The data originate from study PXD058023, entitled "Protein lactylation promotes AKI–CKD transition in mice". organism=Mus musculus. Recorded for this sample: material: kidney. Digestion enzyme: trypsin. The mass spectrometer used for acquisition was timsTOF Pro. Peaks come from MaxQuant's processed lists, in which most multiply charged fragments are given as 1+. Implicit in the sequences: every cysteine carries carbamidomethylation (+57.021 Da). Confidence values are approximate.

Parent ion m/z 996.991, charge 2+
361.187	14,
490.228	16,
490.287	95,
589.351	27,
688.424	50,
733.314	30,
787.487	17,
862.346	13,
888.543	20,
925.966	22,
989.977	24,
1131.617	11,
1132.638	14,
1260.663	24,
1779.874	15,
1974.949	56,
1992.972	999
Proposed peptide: AAAFEDQENETVVVK(hib)EK (90%)
Modified residues: hydroxyisobutyrylation on K15
Theoretical neutral mass: 1991.9688 Da
Bonds covered: 11 of 16
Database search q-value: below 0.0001
From protein: Talin-1 (Tln1, P26039)
Species: Mus musculus
Precursor neutral mass: 1991.967 Da
Stretches of unproven order: D6-Q7, N9-E10, K15-K17
Ions assigned: 361.187 b(4), 490.228 b(5), 490.287 y(3), 589.351 y(4), 688.424 y(5), 733.314 b(7), 787.487 y(6), 862.346 b(8), 888.543 y(7), 925.966 y(15)^2, 1131.617 y(9), 1260.663 y(10), 1779.874 y(14), 1992.972 precursor